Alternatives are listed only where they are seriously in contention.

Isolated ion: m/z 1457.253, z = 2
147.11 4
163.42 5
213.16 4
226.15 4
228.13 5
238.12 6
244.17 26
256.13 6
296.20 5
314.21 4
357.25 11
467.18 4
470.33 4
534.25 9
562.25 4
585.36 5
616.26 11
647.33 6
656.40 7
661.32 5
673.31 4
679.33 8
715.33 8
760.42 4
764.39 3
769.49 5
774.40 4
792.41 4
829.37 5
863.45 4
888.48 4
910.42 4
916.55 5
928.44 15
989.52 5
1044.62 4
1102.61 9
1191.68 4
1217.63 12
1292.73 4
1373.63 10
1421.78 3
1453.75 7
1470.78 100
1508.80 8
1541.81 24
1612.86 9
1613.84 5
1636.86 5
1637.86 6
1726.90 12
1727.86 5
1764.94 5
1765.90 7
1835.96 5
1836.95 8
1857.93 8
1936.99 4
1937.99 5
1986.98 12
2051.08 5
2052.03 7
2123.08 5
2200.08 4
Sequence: VLTYSDLANTAQQSETFQFLADILPK - confident, 99%
Modified residues: none
Chemical formula: C132H205N31O43
Theoretical neutral mass: 2912.4808 Da
Share of listed intensity explained: 33%
Bond coverage: 22 of 25
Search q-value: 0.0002
From protein: Chromatin accessibility complex protein 1 (CHRAC1, Q9NRG0)
Measured neutral mass: 2912.491 Da
Order not shown by the fragments: V1-L2, Y4-D6
Fragment matches:
- y1, 147.11
- b2, 213.16
- y2-H2O, 226.15
- y2, 244.17
- b3-H2O, 296.20
- b3, 314.21
- y3, 357.25
- TYSD internal, 467.18
- y4, 470.33
- y5, 585.36
- y6, 656.40
- b6-H2O, 661.32
- b6, 679.33
- y7, 769.49
- b7-H2O, 774.40
- b7, 792.41
- b8, 863.45
- y8, 916.55
- y9, 1044.62
- y10, 1191.68
- y11, 1292.73
- y12, 1421.78
- y13, 1508.80
- y14, 1636.86
- y14 isotope, 1637.86
- y15, 1764.94
- y16, 1835.96
- y16 isotope, 1836.95
- y17, 1936.99
- y17 isotope, 1937.99

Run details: The sample was taken from Homo sapiens. Recorded for this sample: strain: A431; treatment: BH3-mimetic cocktail (ABT-737 plus S63845); dose: 2.5 µM ABT-737, 0.5 µM S63845. Digestion enzyme: trypsin. Fragmentation was carried out by HCD, with Orbitrap Eclipse as the instrument.